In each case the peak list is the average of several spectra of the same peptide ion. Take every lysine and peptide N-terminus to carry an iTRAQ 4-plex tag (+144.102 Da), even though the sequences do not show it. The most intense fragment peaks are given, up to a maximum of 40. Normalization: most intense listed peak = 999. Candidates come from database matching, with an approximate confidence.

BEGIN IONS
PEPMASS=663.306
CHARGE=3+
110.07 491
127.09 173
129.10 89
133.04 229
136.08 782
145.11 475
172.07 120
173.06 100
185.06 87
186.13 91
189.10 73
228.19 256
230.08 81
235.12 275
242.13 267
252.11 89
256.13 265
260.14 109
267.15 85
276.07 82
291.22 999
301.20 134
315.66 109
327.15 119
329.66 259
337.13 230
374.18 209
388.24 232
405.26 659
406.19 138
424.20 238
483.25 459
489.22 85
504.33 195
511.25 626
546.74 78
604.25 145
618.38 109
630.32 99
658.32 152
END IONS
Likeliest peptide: DNHFFGDDDYNVNK
Confidence: confident, 99%
Alternative assignments: none
PTMs: only the fixed ones
Chemical formula: C82[13C]6H122N22[15N]2O29
Calculated monoisotopic mass: 1986.8952 Da
Explained intensity: 70%
Residues the ladder does not order: F5-D7
Fragment assignments: {"immonium H": 110.07, "immonium Y": 136.08, "whole tag": 145.11, "internal-GD": 173.06, "internal-NH": 252.11, "b3²⁺": 256.13, "b1": 260.14, "y1": 291.22, "b4²⁺": 329.66, "b2": 374.18, "y2-NH3": 388.24, "y2": 405.26, "a3": 483.25, "b7²⁺": 489.22, "y3": 504.33, "b3": 511.25, "b8²⁺": 546.74, "b9²⁺": 604.25, "y4": 618.38, "a4": 630.32, "b4": 658.32}

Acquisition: The specimen is from Plasmodium falciparum. For these spectra the fragmentation method was HCD.